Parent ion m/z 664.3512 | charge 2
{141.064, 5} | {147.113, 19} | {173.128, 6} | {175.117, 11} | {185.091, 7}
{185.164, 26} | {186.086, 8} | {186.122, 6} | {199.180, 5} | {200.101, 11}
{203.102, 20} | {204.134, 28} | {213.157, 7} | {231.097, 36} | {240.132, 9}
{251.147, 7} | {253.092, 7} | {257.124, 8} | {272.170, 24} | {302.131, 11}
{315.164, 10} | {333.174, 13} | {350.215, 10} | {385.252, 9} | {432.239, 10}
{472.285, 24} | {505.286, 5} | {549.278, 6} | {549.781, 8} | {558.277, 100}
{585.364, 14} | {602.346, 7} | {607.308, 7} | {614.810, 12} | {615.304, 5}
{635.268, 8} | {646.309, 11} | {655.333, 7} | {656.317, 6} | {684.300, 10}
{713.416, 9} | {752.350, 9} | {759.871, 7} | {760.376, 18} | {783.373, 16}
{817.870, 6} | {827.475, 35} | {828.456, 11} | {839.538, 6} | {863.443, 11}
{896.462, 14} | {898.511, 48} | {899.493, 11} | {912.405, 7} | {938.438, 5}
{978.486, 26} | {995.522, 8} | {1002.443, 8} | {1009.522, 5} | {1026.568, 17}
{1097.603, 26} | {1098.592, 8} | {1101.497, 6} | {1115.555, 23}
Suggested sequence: TEAQANQISLPR
ID confidence: 0.99
PTMs: none; Backbone bonds with an ion: 10 of 11
Assigned peaks: y1 175.117; a2 203.102; b2 231.097; y2 272.170; b3 302.131; y3 385.252; y4 472.285; y5 585.364; precursor-18^2 655.333; y6 713.416; y7 827.475; y8 898.511; y9-17 1009.522; y9 1026.568; y10 1097.603

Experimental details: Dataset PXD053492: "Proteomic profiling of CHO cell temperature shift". Taxonomy: Cricetulus griseus. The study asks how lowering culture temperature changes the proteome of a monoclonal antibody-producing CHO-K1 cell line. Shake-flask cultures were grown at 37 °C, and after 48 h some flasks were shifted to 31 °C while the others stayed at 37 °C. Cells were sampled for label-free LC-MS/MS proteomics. Experimental condition: strain: CHO-K1 (monoclonal antibody producing); material: cells; medium: SFM-II; treatment: temperature shift to 31 °C. The protease used was trypsin. How were the spectra acquired? On Orbitrap Eclipse, using HCD.